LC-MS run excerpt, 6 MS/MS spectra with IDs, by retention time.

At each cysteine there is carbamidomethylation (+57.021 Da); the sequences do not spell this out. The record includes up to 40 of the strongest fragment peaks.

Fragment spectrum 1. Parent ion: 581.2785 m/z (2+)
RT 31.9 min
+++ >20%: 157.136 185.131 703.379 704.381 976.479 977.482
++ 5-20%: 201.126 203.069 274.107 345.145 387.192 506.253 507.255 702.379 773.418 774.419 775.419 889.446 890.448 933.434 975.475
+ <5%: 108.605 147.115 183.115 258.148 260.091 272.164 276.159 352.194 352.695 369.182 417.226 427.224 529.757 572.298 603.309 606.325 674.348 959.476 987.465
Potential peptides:
1) EVSGDAWGQGR - 90%
Fragment assignments:
mz,ion
201.13,a2
417.23,y4
603.31,y5
674.35,y6
933.43,y9

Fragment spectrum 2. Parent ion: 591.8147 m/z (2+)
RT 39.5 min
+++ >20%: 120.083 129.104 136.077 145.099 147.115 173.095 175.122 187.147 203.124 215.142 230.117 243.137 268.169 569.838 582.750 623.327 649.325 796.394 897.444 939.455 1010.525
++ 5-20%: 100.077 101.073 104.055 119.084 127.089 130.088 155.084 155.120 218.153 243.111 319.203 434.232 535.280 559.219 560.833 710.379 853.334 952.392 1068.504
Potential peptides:
1) ATLTFNTDTAK - 99%
Fragment assignments:
mz,ion
120.08,immonium F
129.10,y1-H2O
130.09,y1-NH3
145.10,a2
147.12,y1
155.08,b2-H2O
173.10,b2
187.15,int TL-CO
215.14,int TL
218.15,y2
268.17,b3-H2O
319.20,y3
434.23,y4
535.28,y5
649.33,y6
796.39,y7
897.44,y8
1010.53,y9

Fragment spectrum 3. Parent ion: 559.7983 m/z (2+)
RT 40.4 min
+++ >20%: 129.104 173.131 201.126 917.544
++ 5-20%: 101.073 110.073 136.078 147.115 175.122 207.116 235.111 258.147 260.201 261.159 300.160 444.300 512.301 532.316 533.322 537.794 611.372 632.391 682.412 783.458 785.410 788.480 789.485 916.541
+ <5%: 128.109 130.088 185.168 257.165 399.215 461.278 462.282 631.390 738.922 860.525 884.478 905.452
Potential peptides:
1) SFVGLHMEAK - 90%
Fragment assignments:
mz,ion
110.07,immonium H
130.09,y1-NH3
147.12,y1
201.13,y2-NH3
207.12,a2
235.11,b2
785.41,y7
884.48,y8

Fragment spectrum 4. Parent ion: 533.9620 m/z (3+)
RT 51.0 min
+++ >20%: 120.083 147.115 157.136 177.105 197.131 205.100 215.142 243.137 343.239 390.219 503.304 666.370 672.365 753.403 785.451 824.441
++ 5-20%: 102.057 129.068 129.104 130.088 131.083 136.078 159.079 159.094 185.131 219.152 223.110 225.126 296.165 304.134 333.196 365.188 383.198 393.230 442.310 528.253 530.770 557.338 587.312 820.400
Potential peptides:
1) AIELLANWEQEKR - 90%
Fragment assignments:
mz,ion
157.14,a2
159.09,immonium W
185.13,b2
296.17,b3-H2O
530.77,y8++
587.31,y9++

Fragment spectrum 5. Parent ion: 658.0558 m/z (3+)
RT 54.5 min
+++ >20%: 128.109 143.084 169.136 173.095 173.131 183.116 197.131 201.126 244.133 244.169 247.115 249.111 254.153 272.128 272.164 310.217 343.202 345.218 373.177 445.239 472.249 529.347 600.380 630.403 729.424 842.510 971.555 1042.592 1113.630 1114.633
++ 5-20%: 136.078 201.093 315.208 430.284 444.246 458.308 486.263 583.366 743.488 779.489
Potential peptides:
1) KINNIPVYGTELTVALAR - 90%
Fragment assignments:
mz,ion
136.08,immonium Y
430.28,y4
583.37,b5
630.40,y6
743.49,y7
779.49,b7
Probably co-isolated: VTAAEIEAAITPK, 2+, precursor 657.38. Ions: b2 201.13, y2 244.17, b3 272.16, b4 343.20, y3 345.22, b5 472.25, y5 529.35, y6 600.38, y7 729.42, y8 842.51, y9 971.56, y10 1042.59, y11 1113.63

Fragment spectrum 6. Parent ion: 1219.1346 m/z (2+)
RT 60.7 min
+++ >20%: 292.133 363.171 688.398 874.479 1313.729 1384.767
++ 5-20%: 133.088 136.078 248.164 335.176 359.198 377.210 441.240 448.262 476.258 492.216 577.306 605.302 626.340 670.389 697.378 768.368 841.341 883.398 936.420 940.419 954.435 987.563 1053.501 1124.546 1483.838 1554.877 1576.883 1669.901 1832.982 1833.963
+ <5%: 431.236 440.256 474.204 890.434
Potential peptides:
1) AGYAIEYDAVAPTQLWPTLETK - 99%
Fragment assignments:
mz,ion
136.08,immonium Y
248.16,y2
292.13,b3
335.18,a4
359.20,y3-H2O
363.17,b4
377.21,y3
440.26,int PTQL
441.24,int PTLE
448.26,a5
476.26,b5
577.31,a6
605.30,b6
626.34,int PTQLW
670.39,y6-H2O
688.40,y6
768.37,b7
874.48,y7
883.40,b8
936.42,b9-H2O
954.44,b9
987.56,y8
1053.50,b10
1124.55,b11
1313.73,y11
1384.77,y12
1483.84,y13
1554.88,y14
1669.90,y15
1832.98,y16

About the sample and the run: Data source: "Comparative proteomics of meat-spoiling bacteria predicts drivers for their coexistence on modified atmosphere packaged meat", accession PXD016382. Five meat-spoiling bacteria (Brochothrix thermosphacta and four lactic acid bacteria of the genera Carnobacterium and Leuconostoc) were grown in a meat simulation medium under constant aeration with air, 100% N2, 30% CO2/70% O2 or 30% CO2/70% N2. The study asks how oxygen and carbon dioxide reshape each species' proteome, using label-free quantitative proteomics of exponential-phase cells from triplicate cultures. The sample: material: bacterial cells; medium: meat simulation medium; time: exponential growth phase. Digestion of the proteins employed trypsin. Spectra were acquired by HCD fragmentation; the instrument was Q Exactive HF-X.